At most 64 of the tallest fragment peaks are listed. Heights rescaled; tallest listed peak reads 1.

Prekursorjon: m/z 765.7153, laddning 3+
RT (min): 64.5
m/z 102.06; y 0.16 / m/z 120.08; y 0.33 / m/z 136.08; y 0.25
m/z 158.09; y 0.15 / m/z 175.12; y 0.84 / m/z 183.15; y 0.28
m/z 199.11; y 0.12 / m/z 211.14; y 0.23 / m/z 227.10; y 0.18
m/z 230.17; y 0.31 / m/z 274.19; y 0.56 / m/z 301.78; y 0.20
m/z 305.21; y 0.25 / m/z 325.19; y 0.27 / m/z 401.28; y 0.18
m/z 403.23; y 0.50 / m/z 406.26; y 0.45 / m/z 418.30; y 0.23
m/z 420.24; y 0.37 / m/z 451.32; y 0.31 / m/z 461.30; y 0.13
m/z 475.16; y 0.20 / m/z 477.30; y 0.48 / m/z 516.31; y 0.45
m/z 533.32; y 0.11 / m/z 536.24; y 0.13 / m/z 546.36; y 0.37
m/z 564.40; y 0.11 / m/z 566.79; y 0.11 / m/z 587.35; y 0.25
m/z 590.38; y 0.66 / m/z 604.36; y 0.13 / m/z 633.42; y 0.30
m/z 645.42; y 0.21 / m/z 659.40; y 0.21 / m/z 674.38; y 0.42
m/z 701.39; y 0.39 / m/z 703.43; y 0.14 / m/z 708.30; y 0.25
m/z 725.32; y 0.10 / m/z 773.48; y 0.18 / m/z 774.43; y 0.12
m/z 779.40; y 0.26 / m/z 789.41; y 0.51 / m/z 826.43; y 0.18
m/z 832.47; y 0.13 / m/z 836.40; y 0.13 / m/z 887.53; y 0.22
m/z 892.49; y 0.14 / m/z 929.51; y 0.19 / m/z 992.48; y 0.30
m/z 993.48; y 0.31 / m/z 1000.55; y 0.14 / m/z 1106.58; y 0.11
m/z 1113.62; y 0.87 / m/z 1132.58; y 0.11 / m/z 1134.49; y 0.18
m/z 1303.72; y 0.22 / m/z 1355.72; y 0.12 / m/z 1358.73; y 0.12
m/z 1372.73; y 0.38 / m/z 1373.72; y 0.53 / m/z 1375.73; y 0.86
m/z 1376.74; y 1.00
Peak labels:
175.12  y1 +R
536.24  y4 +EMT
708.30  y6 +GD
418.30  b1 +(tmtpro)-I
546.36  b2 +Q
645.42  b3 +V
773.48  b4 +Q
887.53  b5 +N
158.09  y1-NH3
102.06  Imm-E
305.21  cleaved tag
Match: (tmtpro)-IQVQNPIVEM(ox)DGDEMTR [90%]
Mods: a TMTpro tag on the N-terminus and oxidation on M10
Formula: C89[13C]7H160N24[15N]2O34S2
Error: +1.5 ppm
Share of listed intensity explained: 16%
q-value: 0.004

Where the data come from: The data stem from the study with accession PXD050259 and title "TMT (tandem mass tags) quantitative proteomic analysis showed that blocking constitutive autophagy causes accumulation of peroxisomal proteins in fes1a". Source species: Arabidopsis thaliana. Digestion protease: trypsin. MS instrument: Q Exactive HF | fragmentation: HCD.